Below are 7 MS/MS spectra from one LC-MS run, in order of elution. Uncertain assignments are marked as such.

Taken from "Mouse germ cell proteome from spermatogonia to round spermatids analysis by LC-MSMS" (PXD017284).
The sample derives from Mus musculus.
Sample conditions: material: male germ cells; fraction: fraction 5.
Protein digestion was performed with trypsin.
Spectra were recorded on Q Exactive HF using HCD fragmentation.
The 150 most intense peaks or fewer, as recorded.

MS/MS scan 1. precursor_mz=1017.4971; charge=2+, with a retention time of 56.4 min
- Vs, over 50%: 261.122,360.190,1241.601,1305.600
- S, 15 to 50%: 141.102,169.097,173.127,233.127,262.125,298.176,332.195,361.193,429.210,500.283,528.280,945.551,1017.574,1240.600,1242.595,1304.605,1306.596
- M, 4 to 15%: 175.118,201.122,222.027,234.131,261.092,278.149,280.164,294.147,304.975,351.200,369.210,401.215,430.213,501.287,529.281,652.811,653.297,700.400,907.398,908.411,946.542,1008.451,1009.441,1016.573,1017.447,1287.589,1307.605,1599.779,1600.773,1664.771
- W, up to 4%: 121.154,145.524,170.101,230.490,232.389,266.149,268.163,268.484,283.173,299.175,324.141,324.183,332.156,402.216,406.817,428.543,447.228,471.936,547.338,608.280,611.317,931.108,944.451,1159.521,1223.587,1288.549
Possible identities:
1. SLPAPYVPAQTGNQWQM[+15.9949]K at M+2: 55%
2. SLPAPYVPAQ[+0.9840]TGNQWQM[+15.9949]K at M+1: 30%
Explained peaks for the leading candidate: 294.147 y2 | 608.280 y4 | 907.398 y7 | 1008.451 y8 | 1304.605 y11 | 652.811 y11^2+ | 201.122 b2 | 298.176 b3 | 369.210 b4 | 944.451 y8-CH4SO | 1240.600 y11-CH4SO | 1287.589 y11-NH3 | 1599.779 y14-CH4SO | 280.164 b3-H2O | 351.200 b4-H2O | 611.317 b6-H2O | 173.127 a2 | 1241.601 y11-CH4SO iso1 | 1242.595 y11-CH4SO iso2 | 1305.600 y11 iso1 | 1306.596 y11 iso2 | 1307.605 y11 iso3 | 1600.773 y14-CH4SO iso1

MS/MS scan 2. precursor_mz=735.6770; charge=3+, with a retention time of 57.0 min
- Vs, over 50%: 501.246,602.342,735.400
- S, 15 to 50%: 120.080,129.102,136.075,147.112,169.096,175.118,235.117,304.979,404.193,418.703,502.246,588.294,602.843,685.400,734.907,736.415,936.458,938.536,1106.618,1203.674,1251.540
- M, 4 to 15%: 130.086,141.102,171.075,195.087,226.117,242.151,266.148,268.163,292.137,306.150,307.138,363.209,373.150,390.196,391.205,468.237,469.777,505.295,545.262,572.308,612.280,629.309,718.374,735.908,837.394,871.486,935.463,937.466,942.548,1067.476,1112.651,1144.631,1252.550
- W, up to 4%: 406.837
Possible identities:
1. QSSFLPHGVPSSGYMQPPC[+57.0215]K at M+1: 90%
Explained peaks: 147.112 y1 | 307.138 y2 | 404.193 y3 | 501.246 y4 | 629.309 y5 | 1251.540 y11 | 129.102 y1-H2O | 130.086 y1-NH3 | 612.280 y5-NH3 | 545.262 b5-H2O | 390.196 b7-H2O^2+ | 418.703 b8-H2O^2+ | 935.463 b9-H2O | 936.458 b9-NH3 | 468.237 b9-H2O^2+ | 195.087 internal-HG | 226.117 internal-QP | 235.117 internal-PH | 292.137 internal-PHG | 391.205 internal-PHGV | 120.080 Imm-F | 136.075 Imm-Y | 502.246 y4 iso1 | 937.466 b9-NH3 iso1 | 1252.550 y11 iso1

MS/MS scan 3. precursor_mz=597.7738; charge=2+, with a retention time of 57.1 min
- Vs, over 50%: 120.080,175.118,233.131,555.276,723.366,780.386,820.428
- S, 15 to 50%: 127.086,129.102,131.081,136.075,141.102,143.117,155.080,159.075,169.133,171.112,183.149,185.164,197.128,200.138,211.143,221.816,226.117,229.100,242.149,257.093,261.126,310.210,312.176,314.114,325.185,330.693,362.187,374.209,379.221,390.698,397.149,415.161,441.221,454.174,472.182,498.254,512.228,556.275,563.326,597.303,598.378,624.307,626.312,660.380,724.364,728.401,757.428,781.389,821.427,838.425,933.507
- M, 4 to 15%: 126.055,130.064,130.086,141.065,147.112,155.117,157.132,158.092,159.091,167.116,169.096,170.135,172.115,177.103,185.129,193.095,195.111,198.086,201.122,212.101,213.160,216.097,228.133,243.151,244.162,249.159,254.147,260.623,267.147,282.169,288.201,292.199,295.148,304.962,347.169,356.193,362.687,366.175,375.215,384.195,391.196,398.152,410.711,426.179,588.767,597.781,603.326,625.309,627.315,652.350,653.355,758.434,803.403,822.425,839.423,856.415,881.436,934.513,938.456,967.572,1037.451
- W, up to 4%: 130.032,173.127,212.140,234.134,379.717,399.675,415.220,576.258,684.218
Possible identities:
1. C[+39.9949]LGTGPAGWHR: 75%
Explained peaks: 175.118 y1 | 312.176 y2 | 498.254 y3 | 555.276 y4 | 626.312 y5 | 723.366 y6 | 362.187 y6^2+ | 780.386 y7 | 390.698 y7^2+ | 881.436 y8 | 441.221 y8^2+ | 938.456 y9 | 257.093 b2 | 314.114 b3 | 415.161 b4 | 472.182 b5 | 158.092 y1-NH3 | 295.148 y2-NH3 | 397.149 b4-H2O | 454.174 b5-H2O | 229.100 a2 | 588.767 precursor-H2O^2+ | 198.086 internal-GTG-H2O | 216.097 internal-GTG | 226.117 internal-GPA | 159.091 Imm-W | 362.687 y6^2+ iso1 | 391.196 y7^2+ iso1 | 398.152 b4-H2O iso1 | 556.275 y4 iso1 | 627.315 y5 iso1 | 724.364 y6 iso1 | 781.389 y7 iso1

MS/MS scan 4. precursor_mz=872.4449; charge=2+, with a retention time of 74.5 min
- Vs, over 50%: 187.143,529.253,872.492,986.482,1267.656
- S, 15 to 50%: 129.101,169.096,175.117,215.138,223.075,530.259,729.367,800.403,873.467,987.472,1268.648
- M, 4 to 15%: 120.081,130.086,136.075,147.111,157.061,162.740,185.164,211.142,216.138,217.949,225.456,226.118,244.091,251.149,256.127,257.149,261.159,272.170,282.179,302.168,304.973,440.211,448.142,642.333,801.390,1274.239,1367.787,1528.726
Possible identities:
1. TLSSSPALWASIPC[+57.0215]PR at M+1: 99%
Explained peaks: 175.117 y1 | 272.170 y2 | 529.253 y4 | 642.333 y5 | 729.367 y6 | 800.403 y7 | 986.482 y8 | 1267.656 y11 | 215.138 b2 | 302.168 b3 | 187.143 a2 | 169.096 internal-PA | 211.142 internal-IP | 256.127 internal-SPA | 282.179 internal-PAL | 216.138 b2 iso1 | 530.259 y4 iso1 | 1268.648 y11 iso1

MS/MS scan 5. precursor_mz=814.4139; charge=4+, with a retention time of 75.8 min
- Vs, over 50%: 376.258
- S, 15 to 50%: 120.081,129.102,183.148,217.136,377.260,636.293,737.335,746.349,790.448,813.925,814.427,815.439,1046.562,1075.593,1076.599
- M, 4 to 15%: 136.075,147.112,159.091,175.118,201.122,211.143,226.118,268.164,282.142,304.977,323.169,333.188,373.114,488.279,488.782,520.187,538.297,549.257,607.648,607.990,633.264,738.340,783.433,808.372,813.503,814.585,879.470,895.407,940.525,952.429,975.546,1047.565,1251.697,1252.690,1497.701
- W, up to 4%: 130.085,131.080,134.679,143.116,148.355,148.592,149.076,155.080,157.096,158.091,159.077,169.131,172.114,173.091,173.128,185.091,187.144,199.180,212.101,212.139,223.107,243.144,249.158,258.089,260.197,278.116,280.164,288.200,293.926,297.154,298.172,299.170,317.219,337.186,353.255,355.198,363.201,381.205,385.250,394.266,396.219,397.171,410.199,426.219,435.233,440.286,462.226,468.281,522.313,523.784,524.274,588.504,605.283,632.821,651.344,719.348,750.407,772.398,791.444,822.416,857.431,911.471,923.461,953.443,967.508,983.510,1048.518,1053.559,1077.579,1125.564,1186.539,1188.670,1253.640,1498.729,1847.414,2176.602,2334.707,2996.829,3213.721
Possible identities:
1. LGPISPPQPPSVSAWNKPLTSFGSATSSEGTR at M+1: 85%
Explained peaks: 175.118 y1 | 333.188 y3 | 462.226 y4 | 549.257 y5 | 636.293 y6 | 737.335 y7 | 808.372 y8 | 895.407 y9 | 952.429 y10 | 1186.539 y12 | 1497.701 y15 | 268.164 b3 | 468.281 b5 | 790.448 b8 | 158.091 y1-NH3 | 223.107 y4-NH3^2+ | 967.508 b10-NH3 | 1053.559 b11-H2O | 975.546 b19-NH3^2+ | 143.116 a2 | 440.286 a5 | 280.164 internal-PIS-H2O | 282.142 internal-SPP | 298.172 internal-PIS | 323.169 internal-PPQ | 355.198 internal-GPIS | 410.199 internal-SPPQ | 120.081 Imm-F | 159.091 Imm-W | 738.340 y7 iso1

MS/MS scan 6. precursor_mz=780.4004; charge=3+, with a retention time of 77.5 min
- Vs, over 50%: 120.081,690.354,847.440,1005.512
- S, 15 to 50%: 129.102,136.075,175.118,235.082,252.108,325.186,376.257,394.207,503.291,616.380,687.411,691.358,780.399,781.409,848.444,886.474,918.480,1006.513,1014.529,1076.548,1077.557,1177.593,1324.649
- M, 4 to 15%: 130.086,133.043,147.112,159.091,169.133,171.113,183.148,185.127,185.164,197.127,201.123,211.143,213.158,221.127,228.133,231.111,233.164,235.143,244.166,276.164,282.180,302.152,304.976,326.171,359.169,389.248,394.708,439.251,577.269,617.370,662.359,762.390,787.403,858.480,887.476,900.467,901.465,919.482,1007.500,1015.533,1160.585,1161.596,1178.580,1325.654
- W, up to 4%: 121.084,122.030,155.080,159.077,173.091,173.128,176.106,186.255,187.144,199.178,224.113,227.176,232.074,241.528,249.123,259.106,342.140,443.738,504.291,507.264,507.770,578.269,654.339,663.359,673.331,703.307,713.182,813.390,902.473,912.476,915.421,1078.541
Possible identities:
1. NHPLDLPVQFTASAC[+57.0215]ALNLTR at M+1: 99%
Explained peaks: 175.118 y1 | 276.164 y2 | 389.248 y3 | 503.291 y4 | 616.380 y5 | 687.411 y6 | 847.440 y7 | 918.480 y8 | 1005.512 y9 | 1076.548 y10 | 1177.593 y11 | 1324.649 y12 | 252.108 b2 | 577.269 b5 | 690.354 b6 | 787.403 b7 | 394.207 b7^2+ | 886.474 b8 | 443.738 b8^2+ | 1014.529 b9 | 507.770 b9^2+ | 1161.596 b10 | 900.467 y8-H2O | 235.082 b2-NH3 | 673.331 b6-NH3 | 224.113 a2 | 662.359 a6 | 858.480 a8 | 155.080 internal-TA-H2O | 159.077 internal-AS | 169.133 internal-PV-CO | 173.091 internal-TA | 183.148 internal-PL-CO | 185.127 internal-AL | 197.127 internal-PV | 211.143 internal-PL | 221.127 internal-FT-CO | 228.133 internal-VQ | 231.111 internal-FT-H2O | 232.074 internal-AC[+57.0215] | 249.123 internal-FT | 325.186 internal-PVQ | 326.171 internal-PLD | 439.251 internal-PLDL | 120.081 Imm-F | 133.043 Imm-C(cam) | 121.084 Imm-F iso1 | 394.708 b7^2+ iso1 | 504.291 y4 iso1 | 578.269 b5 iso1 | 663.359 a6 iso1 | 691.358 b6 iso1 | 848.444 y7 iso1 | 887.476 b8 iso1 | 901.465 y8-H2O iso1 | 902.473 y8-H2O iso2 | 919.482 y8 iso1 | 1006.513 y9 iso1 | 1015.533 b9 iso1 | 1077.557 y10 iso1 | 1325.654 y12 iso1

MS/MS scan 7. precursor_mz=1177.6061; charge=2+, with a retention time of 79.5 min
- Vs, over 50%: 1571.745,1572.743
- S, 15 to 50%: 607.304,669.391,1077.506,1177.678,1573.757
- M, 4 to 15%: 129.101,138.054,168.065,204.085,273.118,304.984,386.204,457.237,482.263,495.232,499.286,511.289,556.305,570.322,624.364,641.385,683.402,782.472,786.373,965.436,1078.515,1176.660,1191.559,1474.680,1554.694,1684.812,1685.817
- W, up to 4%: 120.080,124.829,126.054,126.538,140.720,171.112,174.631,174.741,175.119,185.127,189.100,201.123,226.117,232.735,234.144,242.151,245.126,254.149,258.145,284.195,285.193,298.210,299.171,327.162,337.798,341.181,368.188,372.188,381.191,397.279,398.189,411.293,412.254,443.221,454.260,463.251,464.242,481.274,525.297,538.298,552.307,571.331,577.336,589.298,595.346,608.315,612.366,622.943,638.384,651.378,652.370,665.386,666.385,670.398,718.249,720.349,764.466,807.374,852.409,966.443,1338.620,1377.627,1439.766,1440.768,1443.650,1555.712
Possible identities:
1. AVSGQLLLPPWNPQSSAPFESK at M+1: 95%
Explained peaks: 234.144 y2 | 607.304 y5 | 852.409 y8 | 1077.506 y10 | 1191.559 y11 | 1377.627 y12 | 1474.680 y13 | 1571.745 y14 | 786.373 y14^2+ | 1684.812 y15 | 171.112 b2 | 258.145 b3 | 443.221 b5 | 556.305 b6 | 669.391 b7 | 782.472 b8 | 129.101 y1-H2O | 589.298 y5-H2O | 1554.694 y14-NH3 | 538.298 b6-H2O | 651.378 b7-H2O | 652.370 b7-NH3 | 764.466 b8-H2O | 226.117 internal-PQ | 242.151 internal-QL | 245.126 internal-PF | 273.118 internal-SGQ | 299.171 internal-GQL | 372.188 internal-VSGQ | 381.191 internal-PPW | 386.204 internal-SGQL | 412.254 internal-GQLL | 495.232 internal-PPWN | 120.080 Imm-F | 670.398 b7 iso1 | 1078.515 y10 iso1 | 1572.743 y14 iso1 | 1573.757 y14 iso2 | 1685.817 y15 iso1